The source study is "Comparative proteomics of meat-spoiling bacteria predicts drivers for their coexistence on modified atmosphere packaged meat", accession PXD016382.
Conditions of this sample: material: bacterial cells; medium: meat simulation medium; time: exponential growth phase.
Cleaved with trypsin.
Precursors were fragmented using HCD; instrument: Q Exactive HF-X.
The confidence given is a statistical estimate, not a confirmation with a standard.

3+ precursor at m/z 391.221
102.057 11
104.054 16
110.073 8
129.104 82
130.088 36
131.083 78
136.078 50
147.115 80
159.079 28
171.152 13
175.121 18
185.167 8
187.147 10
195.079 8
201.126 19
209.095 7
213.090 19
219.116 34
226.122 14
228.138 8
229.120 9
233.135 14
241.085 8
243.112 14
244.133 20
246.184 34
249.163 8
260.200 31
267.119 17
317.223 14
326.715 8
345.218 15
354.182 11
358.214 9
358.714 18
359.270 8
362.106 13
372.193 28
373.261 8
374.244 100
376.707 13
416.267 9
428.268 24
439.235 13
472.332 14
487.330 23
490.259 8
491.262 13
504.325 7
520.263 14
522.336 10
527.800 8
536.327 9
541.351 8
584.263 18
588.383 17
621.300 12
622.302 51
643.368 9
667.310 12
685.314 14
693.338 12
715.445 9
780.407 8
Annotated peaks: [(147.12, "y1"), (260.20, "y2"), (317.22, "y3"), (374.24, "y4"), (487.33, "y5"), (588.38, "y6"), (244.13, "b2"), (372.19, "b3"), (129.10, "y1-H2O"), (130.09, "y1-NH3"), (226.12, "b2-H2O"), (354.18, "b3-H2O"), (667.31, "b6-H2O"), (228.14, "int IGG")]
ID: DKQPDTIGGLK, probability 0.99
Modifications: none; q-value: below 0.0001; Precursor neutral mass: 1170.641 Da; Stretches of unproven order: D1-K2, P4-D5